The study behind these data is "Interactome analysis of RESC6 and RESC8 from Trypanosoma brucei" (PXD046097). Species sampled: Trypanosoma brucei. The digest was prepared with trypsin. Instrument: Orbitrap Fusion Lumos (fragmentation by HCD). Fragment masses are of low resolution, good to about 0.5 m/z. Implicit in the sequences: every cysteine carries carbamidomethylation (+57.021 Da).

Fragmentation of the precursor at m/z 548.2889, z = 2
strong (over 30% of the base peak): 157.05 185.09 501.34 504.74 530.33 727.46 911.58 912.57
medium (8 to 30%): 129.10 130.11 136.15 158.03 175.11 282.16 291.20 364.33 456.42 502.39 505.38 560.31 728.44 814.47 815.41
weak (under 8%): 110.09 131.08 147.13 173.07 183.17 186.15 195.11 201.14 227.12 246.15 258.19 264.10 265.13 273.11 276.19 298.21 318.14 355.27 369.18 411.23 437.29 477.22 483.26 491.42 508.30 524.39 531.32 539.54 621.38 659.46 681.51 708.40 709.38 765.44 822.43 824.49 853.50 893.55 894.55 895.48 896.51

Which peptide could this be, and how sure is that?
SPPSPEPLSGK
Estimated confidence: 0.99

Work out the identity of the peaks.
y1-18 at 129.10, y1 at 147.13, a2 at 157.05, b2 at 185.09, b3-18 at 264.10, y3-18 at 273.11, b3 at 282.16, y3 at 291.20, y7(2+) at 364.33, b4 at 369.18, y9(2+) at 456.42, y5-18 at 483.26, y5 at 501.34, y5 isotope at 502.39, y10(2+) at 504.74, y7 at 727.46, y7 isotope at 728.44, y8 at 814.47, y8 isotope at 815.41, y9-18 at 893.55, y9 at 911.58, y9 isotope at 912.57

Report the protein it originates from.
PROP1-like PPR domain-containing protein (TB927.1.2990, Q4GYS4), residues 105 to 115.

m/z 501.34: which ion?
mz=501.34; ion=y5; description=the last 5 residues (PLSGK), charge 1+